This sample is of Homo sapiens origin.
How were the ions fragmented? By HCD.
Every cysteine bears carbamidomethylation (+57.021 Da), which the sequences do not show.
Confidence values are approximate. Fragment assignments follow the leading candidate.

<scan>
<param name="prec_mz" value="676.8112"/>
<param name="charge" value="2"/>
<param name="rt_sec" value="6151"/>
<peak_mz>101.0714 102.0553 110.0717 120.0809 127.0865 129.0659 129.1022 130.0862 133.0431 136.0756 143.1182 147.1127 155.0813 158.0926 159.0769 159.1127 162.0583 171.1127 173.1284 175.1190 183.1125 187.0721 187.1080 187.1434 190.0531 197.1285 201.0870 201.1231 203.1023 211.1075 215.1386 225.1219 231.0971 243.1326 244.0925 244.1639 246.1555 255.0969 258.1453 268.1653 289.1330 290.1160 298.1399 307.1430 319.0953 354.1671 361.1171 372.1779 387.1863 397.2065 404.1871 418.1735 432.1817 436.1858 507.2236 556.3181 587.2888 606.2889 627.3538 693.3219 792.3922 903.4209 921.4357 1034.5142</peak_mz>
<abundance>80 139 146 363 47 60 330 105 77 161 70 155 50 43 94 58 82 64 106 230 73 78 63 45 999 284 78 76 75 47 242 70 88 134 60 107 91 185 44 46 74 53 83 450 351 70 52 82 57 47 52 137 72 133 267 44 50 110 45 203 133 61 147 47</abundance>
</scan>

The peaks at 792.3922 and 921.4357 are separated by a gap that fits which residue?
The distance between the peaks is 129.0435, which fits the residue mass of glutamate (E), 129.0426.

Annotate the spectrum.
imm. E (102.06) | y1-H2O (129.10) | y1-NH3 (130.09) | imm. C(cam) (133.04) | int(VA-CO) (143.12) | y1 (147.11) | int(VS-CO) (159.11) | a1 (162.06) | int(VA) (171.11) | int(VS) (187.11) | b1 (190.05) | int(AE) (201.09) | int(EI-CO) (215.14) | int(EI-H2O) (225.12) | int(EI) (243.13) | b2-CH4SO (255.10) | int(SVA) (258.15) | y2-H2O (289.13) | y2-NH3 (290.12) | y2 (307.14) | b2 (319.10) | int(EIE-H2O) (354.17) | int(AEC) (361.12) | int(EIE) (372.18) | int(SVAE) (387.19) | a3 (404.19) | y3-H2O (418.17) | b3 (432.18) | y3 (436.19) | y4 (507.22) | y5 (606.29) | y6 (693.32) | y7 (792.39) | y8-H2O (903.42) | y8 (921.44) | y9 (1034.51)

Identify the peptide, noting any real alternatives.
[Acetyl]-M[Oxidation]EIEVSVAECK, probability 99%